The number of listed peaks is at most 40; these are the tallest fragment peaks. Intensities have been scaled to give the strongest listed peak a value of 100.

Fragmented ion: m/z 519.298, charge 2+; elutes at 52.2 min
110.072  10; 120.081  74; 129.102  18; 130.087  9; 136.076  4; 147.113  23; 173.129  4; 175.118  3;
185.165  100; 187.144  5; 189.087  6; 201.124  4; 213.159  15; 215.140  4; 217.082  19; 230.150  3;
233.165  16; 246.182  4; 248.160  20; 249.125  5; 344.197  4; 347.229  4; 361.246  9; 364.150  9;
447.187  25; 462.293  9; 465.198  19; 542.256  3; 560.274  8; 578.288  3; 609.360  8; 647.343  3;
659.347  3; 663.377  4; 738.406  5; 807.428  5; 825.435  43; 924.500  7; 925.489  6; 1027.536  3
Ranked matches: {"LVSEFTITK": 0.99}
Chemical formula: C48H80N10O15; Monoisotopic mass: 1036.5805 Da; Intensity explained: 79%; Backbone bonds with an ion: 8 of 8; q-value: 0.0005; Source protein: Bile salt-activated lipase (CEL, P19835); Species: Homo sapiens; Measured neutral mass: 1036.581 Da; Order not fixed by the main ion series: none
Ions assigned:
m/z 120.081: imm F
m/z 129.102: y1-H2O
m/z 130.087: y1-NH3
m/z 147.113: y1
m/z 185.165: a2
m/z 187.144: TI-CO internal
m/z 189.087: SE-CO internal
m/z 213.159: b2
m/z 215.140: TI internal
m/z 217.082: SE internal
m/z 230.150: y2-H2O
m/z 248.160: y2
m/z 249.125: FT internal
m/z 361.246: y3
m/z 364.150: SEF internal
m/z 462.293: y4
m/z 465.198: SEFT internal
m/z 609.360: y5
m/z 738.406: y6
m/z 807.428: y7-H2O
m/z 825.435: y7
m/z 924.500: y8

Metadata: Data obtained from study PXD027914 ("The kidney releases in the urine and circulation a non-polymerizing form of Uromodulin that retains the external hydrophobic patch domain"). organism=Homo sapiens. Protease used: trypsin. Fragmentation: HCD.